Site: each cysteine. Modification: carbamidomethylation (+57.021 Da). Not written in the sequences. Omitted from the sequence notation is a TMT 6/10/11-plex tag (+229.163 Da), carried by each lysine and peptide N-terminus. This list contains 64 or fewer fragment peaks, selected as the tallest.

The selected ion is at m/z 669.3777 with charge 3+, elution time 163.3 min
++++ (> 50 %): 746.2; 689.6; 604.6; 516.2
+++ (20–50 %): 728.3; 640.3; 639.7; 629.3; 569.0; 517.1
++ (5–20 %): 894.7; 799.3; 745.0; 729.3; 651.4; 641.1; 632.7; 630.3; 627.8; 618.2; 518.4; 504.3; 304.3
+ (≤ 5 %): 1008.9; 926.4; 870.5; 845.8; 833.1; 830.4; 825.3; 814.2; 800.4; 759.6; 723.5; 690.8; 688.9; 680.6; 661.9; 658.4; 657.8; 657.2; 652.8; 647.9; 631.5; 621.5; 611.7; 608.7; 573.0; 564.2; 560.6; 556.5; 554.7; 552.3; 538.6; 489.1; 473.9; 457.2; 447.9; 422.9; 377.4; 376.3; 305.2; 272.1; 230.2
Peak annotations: 516.2 y4, 629.3 y5 +L, 728.3 y6 +V, 799.3 y7 +A, 870.5 y8 +A, 618.2 b4, 894.7 b6 +YL, 504.3 b7^2 +L, 569.0 b8^2 +E, 604.6 b9^2 +A, 639.7 b10^2 +A, 689.6 b11^2 +V, 746.2 b12^2 +L, 517.1 y4 isotope, 630.3 y5 isotope, 729.3 y6 isotope, 800.4 y7 isotope
Possible sequences:
#1 IFGAYLLEAAVLPDER, very high
PTMs: only the fixed ones
Elemental formula: C91[13C]4H149N20[15N]O26
Calculated monoisotopic mass: 2005.1087 Da
Bond coverage: 8 of 15
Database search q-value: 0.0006
Observed mass: 2005.111 Da
Order not fixed by the main ion series: I1-A4, Y5-L6, P13-R16

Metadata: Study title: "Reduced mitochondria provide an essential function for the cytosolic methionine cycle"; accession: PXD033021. Sample origin: Paratrimastix pyriformis. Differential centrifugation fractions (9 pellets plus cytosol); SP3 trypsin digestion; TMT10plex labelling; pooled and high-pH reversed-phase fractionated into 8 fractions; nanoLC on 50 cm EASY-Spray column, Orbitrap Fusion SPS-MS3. Conditions of this sample: material: cells; tmt channels: differential centrifugation subcellular fractions (LOPIT). Proteolysis: trypsin. Mass spectrometer: Orbitrap Fusion. Fragmentation method: CID. Fragment tolerance: 0.5 m/z.